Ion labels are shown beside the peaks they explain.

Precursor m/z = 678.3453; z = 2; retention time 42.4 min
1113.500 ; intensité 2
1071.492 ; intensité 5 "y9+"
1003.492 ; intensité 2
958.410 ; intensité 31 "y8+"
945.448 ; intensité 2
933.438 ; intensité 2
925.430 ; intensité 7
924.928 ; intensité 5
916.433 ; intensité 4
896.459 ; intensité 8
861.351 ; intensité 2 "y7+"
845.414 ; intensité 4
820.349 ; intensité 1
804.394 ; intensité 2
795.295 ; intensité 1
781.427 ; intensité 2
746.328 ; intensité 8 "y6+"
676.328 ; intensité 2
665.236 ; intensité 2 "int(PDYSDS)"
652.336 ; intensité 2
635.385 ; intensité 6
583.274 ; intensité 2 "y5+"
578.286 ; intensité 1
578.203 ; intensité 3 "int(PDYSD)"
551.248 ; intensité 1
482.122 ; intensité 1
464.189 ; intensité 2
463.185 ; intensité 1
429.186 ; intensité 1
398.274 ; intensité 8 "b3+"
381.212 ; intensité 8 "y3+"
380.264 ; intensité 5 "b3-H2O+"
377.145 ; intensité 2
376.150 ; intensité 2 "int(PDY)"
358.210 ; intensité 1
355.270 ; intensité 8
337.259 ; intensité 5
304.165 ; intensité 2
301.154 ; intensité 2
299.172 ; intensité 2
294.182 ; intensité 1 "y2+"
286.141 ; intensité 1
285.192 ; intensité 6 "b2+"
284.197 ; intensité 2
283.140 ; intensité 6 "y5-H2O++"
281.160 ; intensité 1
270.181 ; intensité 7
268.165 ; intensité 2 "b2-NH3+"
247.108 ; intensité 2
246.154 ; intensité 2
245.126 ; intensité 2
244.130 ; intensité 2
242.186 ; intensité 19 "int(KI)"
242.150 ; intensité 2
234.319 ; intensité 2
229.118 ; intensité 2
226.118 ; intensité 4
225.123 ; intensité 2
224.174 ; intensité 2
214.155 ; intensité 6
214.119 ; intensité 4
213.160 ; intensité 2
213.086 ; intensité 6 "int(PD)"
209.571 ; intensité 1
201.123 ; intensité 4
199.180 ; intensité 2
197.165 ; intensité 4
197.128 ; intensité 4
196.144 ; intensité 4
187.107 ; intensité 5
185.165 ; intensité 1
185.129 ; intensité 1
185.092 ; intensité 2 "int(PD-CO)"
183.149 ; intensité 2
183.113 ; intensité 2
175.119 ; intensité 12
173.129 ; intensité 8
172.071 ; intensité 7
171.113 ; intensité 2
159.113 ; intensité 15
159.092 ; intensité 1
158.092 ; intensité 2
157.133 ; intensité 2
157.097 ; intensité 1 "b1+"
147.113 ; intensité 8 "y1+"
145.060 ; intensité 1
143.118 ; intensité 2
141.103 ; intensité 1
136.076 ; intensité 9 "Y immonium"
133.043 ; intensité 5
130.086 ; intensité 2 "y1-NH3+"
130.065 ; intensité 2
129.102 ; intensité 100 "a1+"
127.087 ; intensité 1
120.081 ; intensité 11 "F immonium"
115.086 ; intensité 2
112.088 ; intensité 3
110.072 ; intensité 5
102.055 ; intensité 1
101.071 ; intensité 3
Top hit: (carb)-IKIPDYSDSFK
Confidence in the match: 99%
Next best: -
PTMs: carbamylation on the N-terminus; Theoretical neutral mass: 1354.6769 Da; Matched intensity: 52%; Bonds covered: 9 of 10; Species: Homo sapiens

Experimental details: The sample is from Homo sapiens. The sample: material: lung tissue; clinical group: lung squamous cell carcinoma tumor; method: label-free LC-MS/MS, Q Exactive, basic reversed-phase fractionation; fraction: bRPLC fraction 11. The sample was digested using trypsin. Fragment ions were generated by HCD.